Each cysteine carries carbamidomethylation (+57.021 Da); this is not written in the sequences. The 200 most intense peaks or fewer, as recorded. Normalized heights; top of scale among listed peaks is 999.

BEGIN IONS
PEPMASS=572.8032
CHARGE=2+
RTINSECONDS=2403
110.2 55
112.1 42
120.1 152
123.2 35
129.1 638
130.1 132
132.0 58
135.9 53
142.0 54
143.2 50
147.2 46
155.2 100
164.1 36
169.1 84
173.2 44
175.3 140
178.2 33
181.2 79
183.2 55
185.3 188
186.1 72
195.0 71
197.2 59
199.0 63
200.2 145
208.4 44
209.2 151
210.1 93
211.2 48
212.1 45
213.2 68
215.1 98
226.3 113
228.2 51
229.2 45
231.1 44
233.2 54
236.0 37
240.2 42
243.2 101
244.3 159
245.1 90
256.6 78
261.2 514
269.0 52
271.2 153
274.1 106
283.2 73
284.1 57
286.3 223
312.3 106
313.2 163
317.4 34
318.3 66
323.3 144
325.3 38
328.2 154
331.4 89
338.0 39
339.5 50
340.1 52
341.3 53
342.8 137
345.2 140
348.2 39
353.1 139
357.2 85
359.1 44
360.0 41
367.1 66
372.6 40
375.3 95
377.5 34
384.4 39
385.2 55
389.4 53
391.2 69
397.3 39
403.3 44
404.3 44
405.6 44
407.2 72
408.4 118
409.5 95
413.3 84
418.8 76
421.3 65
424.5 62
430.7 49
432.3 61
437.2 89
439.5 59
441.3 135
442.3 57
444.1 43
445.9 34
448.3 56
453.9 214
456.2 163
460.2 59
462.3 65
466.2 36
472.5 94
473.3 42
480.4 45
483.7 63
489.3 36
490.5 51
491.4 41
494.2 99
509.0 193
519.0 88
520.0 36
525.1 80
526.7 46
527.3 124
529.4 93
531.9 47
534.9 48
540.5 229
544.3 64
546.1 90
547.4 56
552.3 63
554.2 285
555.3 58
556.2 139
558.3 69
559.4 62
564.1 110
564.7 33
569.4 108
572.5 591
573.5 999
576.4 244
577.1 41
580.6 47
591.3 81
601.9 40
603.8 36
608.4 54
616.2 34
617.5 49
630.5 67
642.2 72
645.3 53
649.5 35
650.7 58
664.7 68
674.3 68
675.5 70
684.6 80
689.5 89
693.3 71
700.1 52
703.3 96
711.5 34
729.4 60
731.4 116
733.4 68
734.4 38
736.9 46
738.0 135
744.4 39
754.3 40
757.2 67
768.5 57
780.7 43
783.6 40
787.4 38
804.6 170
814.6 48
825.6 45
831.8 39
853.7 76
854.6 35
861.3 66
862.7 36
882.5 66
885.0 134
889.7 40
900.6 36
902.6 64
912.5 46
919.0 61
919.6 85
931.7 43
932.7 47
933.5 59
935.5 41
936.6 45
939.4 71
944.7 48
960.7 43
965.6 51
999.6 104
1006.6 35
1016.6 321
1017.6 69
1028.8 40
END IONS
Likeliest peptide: KPDDLPAFNK - 99%
Theoretical neutral mass: 1143.5924 Da | Precursor mass error: -0.5 ppm | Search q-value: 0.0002 | Order not fixed by the main ion series: P6-F8
Assigned peaks: 147.2 is y1, 261.2 is y2, 576.4 is y5, 689.5 is y6, 804.6 is y7, 919.6 is y8, 1016.6 is y9, 509.0 is y9++, 226.3 is b2, 341.3 is b3, 456.2 is b4, 569.4 is b5, 129.1 is y1-H2O, 243.2 is y2-H2O, 391.2 is y3-NH3, 462.3 is y4-NH3, 209.2 is b2-NH3, 323.3 is b3-H2O, 552.3 is b5-NH3, 649.5 is b6-NH3, 313.2 is a3, 564.1 is parent-H2O++, 120.1 is imm(F), 1017.6 is y9 isotope

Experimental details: The enzyme used for digestion was trypsin. These are HCD spectra. Fragment tolerance: 0.5 m/z.